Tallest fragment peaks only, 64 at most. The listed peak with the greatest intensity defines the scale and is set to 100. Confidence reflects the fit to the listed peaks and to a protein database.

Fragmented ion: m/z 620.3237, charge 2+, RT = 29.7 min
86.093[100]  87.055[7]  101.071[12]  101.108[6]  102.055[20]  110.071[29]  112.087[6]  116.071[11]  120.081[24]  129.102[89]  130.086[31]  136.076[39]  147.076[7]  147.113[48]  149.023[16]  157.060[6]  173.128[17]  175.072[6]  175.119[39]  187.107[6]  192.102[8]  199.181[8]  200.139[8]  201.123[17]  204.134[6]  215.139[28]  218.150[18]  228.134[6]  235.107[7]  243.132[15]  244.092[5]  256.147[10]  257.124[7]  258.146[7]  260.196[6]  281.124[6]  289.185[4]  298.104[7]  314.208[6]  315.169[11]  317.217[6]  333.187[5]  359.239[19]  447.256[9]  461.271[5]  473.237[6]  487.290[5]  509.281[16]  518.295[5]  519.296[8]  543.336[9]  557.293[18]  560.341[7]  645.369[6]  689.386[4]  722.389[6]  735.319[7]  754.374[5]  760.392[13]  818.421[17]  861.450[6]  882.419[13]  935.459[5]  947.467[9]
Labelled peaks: 101.108 (a1), 102.055 (imm(E)), 120.081 (imm(F)), 129.102 (y1-H2O), 130.086 (y1-NH3), 147.113 (y1), 200.139 (y2-H2O), 201.123 (y2-NH3), 218.150 (y2), 317.217 (y3), 333.187 (y7++), 461.271 (y5), 722.389 (y8)
Likeliest peptide: KLEM[+15.9949]GGFSGVAK
Probability: 99%
Modifications: oxidation on M4; Formula: C54H90N14O17S; Calculated monoisotopic mass: 1238.6329 Da; Bond coverage: 6 of 11; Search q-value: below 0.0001; From protein: Putative tropomodulin (G4VJX4); Protein positions: 162-173

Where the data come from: Biological source: Schistosoma mansoni. Recorded for this sample: material: male head; time: adult, 45 days after mouse infection; sex: male. Protease for the digest: trypsin.